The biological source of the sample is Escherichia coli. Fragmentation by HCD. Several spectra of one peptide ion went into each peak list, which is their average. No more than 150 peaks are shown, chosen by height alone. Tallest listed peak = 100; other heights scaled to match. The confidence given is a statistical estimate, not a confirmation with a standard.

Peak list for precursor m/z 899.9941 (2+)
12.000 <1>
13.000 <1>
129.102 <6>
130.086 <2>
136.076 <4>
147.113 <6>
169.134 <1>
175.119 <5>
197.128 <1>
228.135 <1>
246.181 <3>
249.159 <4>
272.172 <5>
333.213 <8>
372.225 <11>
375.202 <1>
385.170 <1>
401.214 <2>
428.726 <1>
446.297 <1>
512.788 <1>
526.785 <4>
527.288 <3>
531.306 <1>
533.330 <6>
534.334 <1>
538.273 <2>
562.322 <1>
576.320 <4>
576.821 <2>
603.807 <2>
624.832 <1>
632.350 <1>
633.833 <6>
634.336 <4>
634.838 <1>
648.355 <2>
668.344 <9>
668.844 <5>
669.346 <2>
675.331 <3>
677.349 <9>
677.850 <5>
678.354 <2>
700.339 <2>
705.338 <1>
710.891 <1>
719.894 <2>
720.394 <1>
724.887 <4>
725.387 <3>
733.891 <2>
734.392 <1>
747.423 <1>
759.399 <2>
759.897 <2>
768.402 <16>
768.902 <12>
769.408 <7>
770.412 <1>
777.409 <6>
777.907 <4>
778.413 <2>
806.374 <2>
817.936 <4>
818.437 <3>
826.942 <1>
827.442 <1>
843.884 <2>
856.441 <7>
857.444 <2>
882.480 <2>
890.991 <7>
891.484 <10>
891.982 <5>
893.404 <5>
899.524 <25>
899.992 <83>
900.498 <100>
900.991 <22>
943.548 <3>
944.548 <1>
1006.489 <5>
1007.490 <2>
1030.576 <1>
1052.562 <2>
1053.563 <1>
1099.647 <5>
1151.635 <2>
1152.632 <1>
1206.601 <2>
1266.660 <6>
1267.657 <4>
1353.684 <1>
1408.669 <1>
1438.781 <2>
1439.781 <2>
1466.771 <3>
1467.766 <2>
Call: RVFQTHSPVVDSISVK (prob. 99%)
Modified residues: none
Molecular formula: C80H131N23O24
Monoisotopic mass: 1797.9737 Da
Matched intensity: 80%
From protein: Large ribosomal subunit protein bL19 (rplS, P0A7K6)
Protein's organism: Escherichia coli
Assignments:
y1 147.11
y2 246.18
y3 333.21
y4 446.30
y5 533.33
y6 648.36
y7 747.42
y9 943.55
y10 1030.58
b4 531.31
b5 632.35
b7 856.44
b9 1052.56
b9++ 526.79
b10 1151.64
b10++ 576.32
b11 1266.66
b11++ 633.83
b12 1353.68
b12++ 677.35
b13 1466.77
b13++ 733.89
b14++ 777.41
b15++ 826.94
y1-H2O 129.10
y1-NH3 130.09
b11-H2O++ 624.83
b12-H2O++ 668.34
b13-H2O++ 724.89
b14-H2O++ 768.40
b15-H2O++ 817.94
a13 1438.78
prec-H2O++ 890.99
prec-NH3++ 891.48
prec++ 899.99
internal-PV-CO 169.13
internal-PV 197.13
internal-VFQ 375.20
b9++ 13C 527.29
y5 13C 534.33
b10++ 13C 576.82
b11++ 13C 634.34
b11++ 13C2 634.84
b12-H2O++ 13C 668.84
b12-H2O++ 13C2 669.35
b12++ 13C 677.85
b12++ 13C2 678.35
b13-H2O++ 13C 725.39
b13++ 13C 734.39
b14-H2O++ 13C 768.90
b14-H2O++ 13C2 769.41
b14++ 13C 777.91
b14++ 13C2 778.41
b15-H2O++ 13C 818.44
b15++ 13C 827.44
b7 13C 857.44
prec-NH3++ 13C 891.98
prec++ 13C 900.50
prec++ 13C2 900.99
y9 13C 944.55
b9 13C 1053.56
b10 13C 1152.63
b11 13C 1267.66
a13 13C 1439.78
b13 13C 1467.77